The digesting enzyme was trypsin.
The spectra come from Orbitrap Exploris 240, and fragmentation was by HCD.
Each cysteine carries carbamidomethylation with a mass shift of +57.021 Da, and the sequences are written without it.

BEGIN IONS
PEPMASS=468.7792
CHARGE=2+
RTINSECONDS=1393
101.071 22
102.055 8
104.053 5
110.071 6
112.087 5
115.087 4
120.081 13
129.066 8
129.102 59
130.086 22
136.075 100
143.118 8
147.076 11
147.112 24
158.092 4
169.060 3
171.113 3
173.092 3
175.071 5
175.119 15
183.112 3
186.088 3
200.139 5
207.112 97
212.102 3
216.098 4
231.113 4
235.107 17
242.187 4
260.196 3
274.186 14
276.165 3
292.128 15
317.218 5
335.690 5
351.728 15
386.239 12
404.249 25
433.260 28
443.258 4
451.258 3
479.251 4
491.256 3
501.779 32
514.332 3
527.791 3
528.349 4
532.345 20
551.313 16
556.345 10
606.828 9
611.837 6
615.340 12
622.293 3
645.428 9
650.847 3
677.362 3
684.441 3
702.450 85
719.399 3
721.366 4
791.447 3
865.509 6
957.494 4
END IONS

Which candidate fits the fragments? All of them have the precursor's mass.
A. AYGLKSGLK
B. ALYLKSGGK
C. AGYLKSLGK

Candidate A.

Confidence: 0.99
Matched peaks: y1-H2O 129.102 | y1-NH3 130.086 | immonium Y 136.075 | GL-CO internal 143.118 | y1 147.112 | GL internal 171.113 | a2 207.112 | b2 235.107 | y2-H2O 242.187 | y2 260.196 | b3 292.128 | y3 317.218 | y7 2+ 351.728 | y4-H2O 386.239 | y4 404.249 | y8 2+ 433.260 | y5-H2O 514.332 | y5 532.345 | y6 645.428 | b7 677.362 | y7-H2O 684.441 | y7 702.450 | y8 865.509